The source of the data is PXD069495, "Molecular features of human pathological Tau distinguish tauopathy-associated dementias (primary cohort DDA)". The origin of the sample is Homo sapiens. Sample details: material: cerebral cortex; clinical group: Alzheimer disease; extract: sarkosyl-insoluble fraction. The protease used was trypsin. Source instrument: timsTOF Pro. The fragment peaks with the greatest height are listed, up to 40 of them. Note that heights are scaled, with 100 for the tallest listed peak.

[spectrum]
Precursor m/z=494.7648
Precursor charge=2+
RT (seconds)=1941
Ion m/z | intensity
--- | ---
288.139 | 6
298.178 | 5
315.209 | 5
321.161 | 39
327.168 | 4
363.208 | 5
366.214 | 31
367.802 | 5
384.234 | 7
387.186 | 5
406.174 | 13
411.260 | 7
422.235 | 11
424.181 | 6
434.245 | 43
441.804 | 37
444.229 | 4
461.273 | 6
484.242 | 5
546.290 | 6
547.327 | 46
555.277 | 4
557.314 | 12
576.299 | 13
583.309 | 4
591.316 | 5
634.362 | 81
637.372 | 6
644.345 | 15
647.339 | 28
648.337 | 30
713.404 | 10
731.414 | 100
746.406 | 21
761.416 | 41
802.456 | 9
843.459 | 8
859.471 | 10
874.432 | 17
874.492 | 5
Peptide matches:
1) EGAPSLLC[Propionamide]K	near certain
Monoisotopic mass: 987.5059 Da
Mass error: +9.2 ppm
Share of listed intensity explained: 56%
Bond coverage: 7 of 8
Protein match: Neurochondrin (NCDN, Q9UBB6)
Species: Homo sapiens
Fragment matches: {"731.41": "y6", "634.36": "y5", "547.33": "y4", "434.25": "y3", "321.16": "y2", "366.21": "y6^2", "713.40": "y6-18", "859.47": "y8", "802.46": "y7", "411.26": "int PSLL", "424.18": "b5-18", "288.14": "int LC[Propionamide]", "298.18": "int PSL", "555.28": "b6"}